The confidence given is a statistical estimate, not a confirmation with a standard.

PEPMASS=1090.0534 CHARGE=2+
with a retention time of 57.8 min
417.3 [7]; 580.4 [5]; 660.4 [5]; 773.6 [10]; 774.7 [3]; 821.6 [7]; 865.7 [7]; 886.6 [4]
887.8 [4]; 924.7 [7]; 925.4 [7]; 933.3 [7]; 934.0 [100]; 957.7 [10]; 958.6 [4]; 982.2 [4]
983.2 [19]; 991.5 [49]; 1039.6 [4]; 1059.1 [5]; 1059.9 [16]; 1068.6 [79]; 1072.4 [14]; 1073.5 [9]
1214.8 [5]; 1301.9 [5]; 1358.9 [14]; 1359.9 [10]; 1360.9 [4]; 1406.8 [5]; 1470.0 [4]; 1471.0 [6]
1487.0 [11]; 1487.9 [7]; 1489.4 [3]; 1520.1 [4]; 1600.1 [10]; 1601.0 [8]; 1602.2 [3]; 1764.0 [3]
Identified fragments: y3 +LER 417.3, y5 +QD 660.4, y6 +I 773.6, y7 +L 886.6, y8 +A 957.7, y10 +KE 1214.8, y11 +S 1301.9, y12 +G 1358.9, y13 +Q 1487.0, y14 +I 1600.1, y18^2+ 1039.6, b5 580.4, b7 +IQ 821.6, b13 1406.8, b14 +I 1520.1, y13-NH3 1470.0, y16-H2O^2+ 924.7, y17-H2O^2+ 982.2, y6 isotope 774.7, y8 isotope 958.6, y12 isotope 1359.9, y13 isotope 1487.9, y14 isotope 1601.0
ID: TPDHEIQGSKEALIQDLER
Probability correct: 99%
Modifications: none; Calculated monoisotopic mass: 2178.0917 Da; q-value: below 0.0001; Protein match: Myotilin (Myot, Q9JIF9); Residues: 144-162; Protein's organism: Mus musculus; Stretches of unproven order: P2-E5, K10-E11, Q15-D16, L17-R19

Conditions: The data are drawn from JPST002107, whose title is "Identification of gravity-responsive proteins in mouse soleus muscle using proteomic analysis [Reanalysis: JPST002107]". In terms of species, the sample is from Mus musculus. Protease for the digest: trypsin. The spectra were recorded on LTQ Orbitrap Elite. MS2 resolution: low (0.5 m/z tolerance).